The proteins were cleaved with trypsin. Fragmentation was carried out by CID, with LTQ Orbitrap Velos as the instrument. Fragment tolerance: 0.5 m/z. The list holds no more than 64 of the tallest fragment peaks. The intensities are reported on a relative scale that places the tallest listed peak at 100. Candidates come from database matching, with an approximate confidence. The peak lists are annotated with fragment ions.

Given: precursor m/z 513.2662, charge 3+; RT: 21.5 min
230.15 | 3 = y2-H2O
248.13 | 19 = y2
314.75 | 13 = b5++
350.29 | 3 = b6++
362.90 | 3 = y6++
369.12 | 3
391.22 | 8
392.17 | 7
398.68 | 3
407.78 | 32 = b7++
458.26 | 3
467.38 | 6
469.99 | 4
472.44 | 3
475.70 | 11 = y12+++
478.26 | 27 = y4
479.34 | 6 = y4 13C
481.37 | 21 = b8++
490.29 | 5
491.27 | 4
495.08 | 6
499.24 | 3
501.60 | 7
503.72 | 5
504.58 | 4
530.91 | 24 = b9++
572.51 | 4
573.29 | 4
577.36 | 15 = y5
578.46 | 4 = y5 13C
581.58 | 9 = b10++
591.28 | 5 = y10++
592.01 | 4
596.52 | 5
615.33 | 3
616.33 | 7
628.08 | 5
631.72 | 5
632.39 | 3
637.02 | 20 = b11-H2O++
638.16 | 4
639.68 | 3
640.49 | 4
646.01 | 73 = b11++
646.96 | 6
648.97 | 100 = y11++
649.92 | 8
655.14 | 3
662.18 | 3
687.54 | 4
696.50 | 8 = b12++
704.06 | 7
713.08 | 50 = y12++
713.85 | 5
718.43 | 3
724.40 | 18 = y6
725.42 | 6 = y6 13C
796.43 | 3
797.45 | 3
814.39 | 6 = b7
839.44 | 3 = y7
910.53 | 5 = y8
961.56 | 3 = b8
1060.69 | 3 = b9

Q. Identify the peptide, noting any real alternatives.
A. IKDRDADFVTETK
Confidence: 0.99
Lower-ranked matches: none close

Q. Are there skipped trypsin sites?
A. 2, after K2 and R4.